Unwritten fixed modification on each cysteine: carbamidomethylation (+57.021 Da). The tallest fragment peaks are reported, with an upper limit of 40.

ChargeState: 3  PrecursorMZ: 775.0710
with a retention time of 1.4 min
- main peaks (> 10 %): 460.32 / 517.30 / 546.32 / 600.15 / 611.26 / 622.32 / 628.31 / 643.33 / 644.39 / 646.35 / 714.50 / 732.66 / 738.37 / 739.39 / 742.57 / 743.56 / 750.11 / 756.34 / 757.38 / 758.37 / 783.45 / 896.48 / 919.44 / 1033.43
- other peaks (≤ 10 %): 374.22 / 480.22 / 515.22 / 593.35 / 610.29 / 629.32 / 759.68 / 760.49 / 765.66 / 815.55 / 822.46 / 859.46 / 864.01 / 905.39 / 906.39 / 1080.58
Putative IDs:
#1 IQLLEGELPSPINPPSGCVFR (highly likely, 90%)
Mass error: -5.6 ppm
Explained intensity: 31%
Bond coverage: 7 of 20
Neutral mass: 2322.191 Da
Residues the ladder does not order: I1-E5, G6-E7, P9-S10, P11-I12, P15-R21
Peaks accounted for:
460.32 y8^2+
517.30 y9^2+
622.32 y11^2+
646.35 b12^2+
714.50 y13^2+
742.57 b14-H2O^2+
783.45 b7
822.46 y7
864.01 y16^2+
896.48 b8
919.44 y8
1033.43 y9
1080.58 b10

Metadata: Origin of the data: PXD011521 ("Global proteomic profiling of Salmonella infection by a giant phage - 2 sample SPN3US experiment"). For digestion, trypsin was used. Source instrument: LTQ Orbitrap Velos. Fragment tolerance: 0.5 m/z.